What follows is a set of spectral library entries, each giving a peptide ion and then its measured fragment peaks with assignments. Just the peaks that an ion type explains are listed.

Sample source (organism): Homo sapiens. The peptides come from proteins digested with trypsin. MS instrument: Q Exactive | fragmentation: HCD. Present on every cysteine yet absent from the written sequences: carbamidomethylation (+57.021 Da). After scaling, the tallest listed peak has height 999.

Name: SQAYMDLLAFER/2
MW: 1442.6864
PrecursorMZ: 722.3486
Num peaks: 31
120.08 98 immonium F
136.08 186 immonium Y
158.09 35 y1-NH3
175.12 203 y1
188.10 49 a2
198.09 37 b2-H2O
199.07 106 b2-NH3
207.11 69 internal-AY-CO
216.10 999 b2
219.11 48 internal-AF
235.11 69 internal-AY
247.07 54 internal-MD
269.12 55 b3-H2O
270.11 86 b3-NH3
287.13 548 b3
304.16 68 y2
410.14 55 internal-YMD
422.20 66 a4
434.20 45 y3-NH3
450.20 83 b4
451.23 124 y3
522.27 241 y4
581.24 36 b5
635.35 181 y5
713.84 52 precursor-NH3++
748.43 237 y6
863.46 318 y7
922.44 36 b8
994.50 428 y8
1157.56 396 y9
1228.60 567 y10
Certainty: 0.99

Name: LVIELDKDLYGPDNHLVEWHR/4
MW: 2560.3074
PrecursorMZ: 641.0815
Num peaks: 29
110.07 739 immonium H
136.08 629 immonium Y
159.09 146 immonium W
175.12 370 y1
185.16 999 a2
201.12 200 internal-LD-CO
213.09 107 internal-PD
213.16 546 b2
215.14 253 internal-IE-CO
229.12 71 internal-LD
243.13 199 internal-IE
244.13 99 internal-DK
498.26 155 y3
588.04 74 y19++++
588.29 151 y19++++ isotope
627.30 183 y4
642.81 451 y10-H2O++
643.30 762 y10-NH3++
651.82 179 y10++
680.33 351 y11++
703.02 110 y17+++
726.37 329 y5
746.03 203 y18+++
761.86 235 y12++
783.73 909 y19+++
816.75 72 y20+++
839.45 229 y6
926.51 125 b8
1039.60 91 b9
Certainty: 0.99

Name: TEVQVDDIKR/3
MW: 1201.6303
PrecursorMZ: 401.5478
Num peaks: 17
112.09 123 immonium R-NH3
158.09 151 y1-NH3
175.12 999 y1
203.10 829 a2
208.65 170 y3++
228.13 322 internal-VQ
231.10 646 b2
303.21 207 y2
416.30 236 y3
428.24 276 y7-H2O++
428.73 352 y7-NH3++
437.24 185 y7++
486.78 975 y8++
531.33 192 y4
551.30 196 y9++
646.35 390 y5
745.42 454 y6
Certainty: 0.99